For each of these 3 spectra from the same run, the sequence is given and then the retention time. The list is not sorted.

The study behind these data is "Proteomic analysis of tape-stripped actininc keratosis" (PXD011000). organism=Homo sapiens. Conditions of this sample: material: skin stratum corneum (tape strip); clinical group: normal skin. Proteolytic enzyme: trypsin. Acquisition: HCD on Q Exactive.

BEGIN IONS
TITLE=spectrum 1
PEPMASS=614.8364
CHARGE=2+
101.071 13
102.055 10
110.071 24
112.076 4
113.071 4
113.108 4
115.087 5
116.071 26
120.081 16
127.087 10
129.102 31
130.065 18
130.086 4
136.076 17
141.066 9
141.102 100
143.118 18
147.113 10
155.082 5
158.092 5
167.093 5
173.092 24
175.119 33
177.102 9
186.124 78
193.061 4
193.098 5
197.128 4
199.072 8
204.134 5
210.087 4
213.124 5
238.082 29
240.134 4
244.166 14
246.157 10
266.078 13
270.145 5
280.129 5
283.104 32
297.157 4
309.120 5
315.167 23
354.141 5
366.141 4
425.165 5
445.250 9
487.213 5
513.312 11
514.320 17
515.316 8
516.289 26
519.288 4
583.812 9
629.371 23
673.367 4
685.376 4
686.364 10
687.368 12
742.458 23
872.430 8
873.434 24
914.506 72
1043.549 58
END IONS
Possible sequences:
  (cam)-KEGDLIAAQAR	probable, 85%
  something else	unlikely, 15%
Assigned peaks: Imm-Q = 101.071 | Imm-E = 102.055 | y_1-NH3 = 158.092 | y_1 = 175.119 | b_1 = 186.124 | y_2 = 246.157 | b_2-H2O = 297.157 | b_2 = 315.167 | y_4 = 445.250 | b_4 = 487.213 | y_5 = 516.289 | y_6 = 629.371 | y_7 = 742.458 | y_9 = 914.506 | y_10 = 1043.549
RT: 56.0 min

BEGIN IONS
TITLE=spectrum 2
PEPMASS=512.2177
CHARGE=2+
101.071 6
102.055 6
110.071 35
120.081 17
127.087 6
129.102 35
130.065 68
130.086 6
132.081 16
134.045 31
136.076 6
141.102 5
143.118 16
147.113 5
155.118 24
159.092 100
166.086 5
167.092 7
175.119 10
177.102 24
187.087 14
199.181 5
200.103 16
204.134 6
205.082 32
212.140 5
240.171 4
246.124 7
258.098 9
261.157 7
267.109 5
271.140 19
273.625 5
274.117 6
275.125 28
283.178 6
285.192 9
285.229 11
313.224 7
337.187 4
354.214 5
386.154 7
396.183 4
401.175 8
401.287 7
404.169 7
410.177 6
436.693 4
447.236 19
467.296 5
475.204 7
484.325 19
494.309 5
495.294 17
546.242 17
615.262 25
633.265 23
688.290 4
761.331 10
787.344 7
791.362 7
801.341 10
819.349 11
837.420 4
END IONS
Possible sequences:
  HHEAASWAD	confident, 99%
Assigned peaks: Imm-E = 102.055 | Imm-H = 110.071 | y_1 = 134.045 | Imm-W = 159.092 | y_2 = 205.082 | int SW-CO = 246.124 | int HE = 267.109 | b_5 2+ = 273.625 | int SW = 274.117 | b_2 = 275.125 | b_3-H2O = 386.154 | b_7-H2O 2+ = 401.175 | b_3 = 404.169 | b_7 2+ = 410.177 | b_8-H2O 2+ = 436.693 | b_4 = 475.204 | b_5 = 546.242 | b_6-H2O = 615.262 | b_6 = 633.265 | a_7 = 791.362 | b_7-H2O = 801.341 | b_7 = 819.349
RT: 46.6 min

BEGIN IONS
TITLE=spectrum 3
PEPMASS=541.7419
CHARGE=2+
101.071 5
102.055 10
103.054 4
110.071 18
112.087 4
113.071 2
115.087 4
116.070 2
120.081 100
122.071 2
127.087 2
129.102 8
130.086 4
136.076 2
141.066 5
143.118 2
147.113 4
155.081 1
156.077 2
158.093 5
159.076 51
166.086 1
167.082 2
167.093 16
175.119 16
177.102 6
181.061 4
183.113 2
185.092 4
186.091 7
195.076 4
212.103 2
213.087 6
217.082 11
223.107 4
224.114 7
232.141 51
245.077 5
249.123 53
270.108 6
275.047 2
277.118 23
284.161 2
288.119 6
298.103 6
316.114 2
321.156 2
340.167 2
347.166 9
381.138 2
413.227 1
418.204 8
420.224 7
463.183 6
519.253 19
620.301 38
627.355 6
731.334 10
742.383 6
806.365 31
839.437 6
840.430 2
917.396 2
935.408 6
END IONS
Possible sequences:
  FEE(cam)TTADGR	probable, 90%
Assigned peaks: Imm-E = 102.055 | Imm-R-NH3 = 112.087 | Imm-F = 120.081 | y_1-NH3 = 158.093 | y_1 = 175.119 | y_2 = 232.141 | a_2 = 249.123 | int E(cam)T-H2O = 270.108 | b_2 = 277.118 | int E(cam)T = 288.119 | int EE(cam)-H2O = 298.103 | int EE(cam) = 316.114 | y_3 = 347.166 | y_4 = 418.204 | b_3 = 463.183 | y_5 = 519.253 | y_6 = 620.301 | y_7 = 806.365 | y_8-H2O = 917.396 | y_8 = 935.408
RT: 42.2 min